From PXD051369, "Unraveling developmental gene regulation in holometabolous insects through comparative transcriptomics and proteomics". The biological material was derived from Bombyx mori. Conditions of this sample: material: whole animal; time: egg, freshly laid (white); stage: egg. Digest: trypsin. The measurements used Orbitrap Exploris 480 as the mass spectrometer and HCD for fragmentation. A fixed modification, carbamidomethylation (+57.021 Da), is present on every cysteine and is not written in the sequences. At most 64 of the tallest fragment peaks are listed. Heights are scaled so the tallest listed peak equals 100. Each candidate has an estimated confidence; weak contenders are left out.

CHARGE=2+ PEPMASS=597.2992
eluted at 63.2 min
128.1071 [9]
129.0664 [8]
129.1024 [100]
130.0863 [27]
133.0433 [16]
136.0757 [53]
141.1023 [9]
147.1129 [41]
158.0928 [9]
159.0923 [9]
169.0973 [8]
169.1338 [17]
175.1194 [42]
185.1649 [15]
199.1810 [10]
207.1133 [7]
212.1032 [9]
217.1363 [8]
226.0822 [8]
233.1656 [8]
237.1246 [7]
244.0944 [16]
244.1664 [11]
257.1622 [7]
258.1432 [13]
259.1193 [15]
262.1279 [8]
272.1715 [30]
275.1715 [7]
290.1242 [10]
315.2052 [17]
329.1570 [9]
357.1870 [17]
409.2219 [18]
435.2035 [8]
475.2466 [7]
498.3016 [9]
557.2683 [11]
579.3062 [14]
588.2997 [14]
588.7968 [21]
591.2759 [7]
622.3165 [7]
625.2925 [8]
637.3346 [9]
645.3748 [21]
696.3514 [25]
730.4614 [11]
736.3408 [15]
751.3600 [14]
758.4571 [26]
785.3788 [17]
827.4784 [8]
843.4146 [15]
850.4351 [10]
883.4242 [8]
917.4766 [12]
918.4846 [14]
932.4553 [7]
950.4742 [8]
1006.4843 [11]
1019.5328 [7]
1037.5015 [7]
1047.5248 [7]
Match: RGDLDIDSFR, more likely than not; else ENVVEFAEQK isolated at M+1, less likely
Observed mass: 1192.584 Da
Marked peaks (best match): y1-NH3 158.0928, y1 175.1194, b3 329.1570, y3 409.2219, b5 557.2683, precursor-H2O++ 588.2997, precursor-NH3++ 588.7968, y5 637.3346, b7 785.3788, y9 1037.5015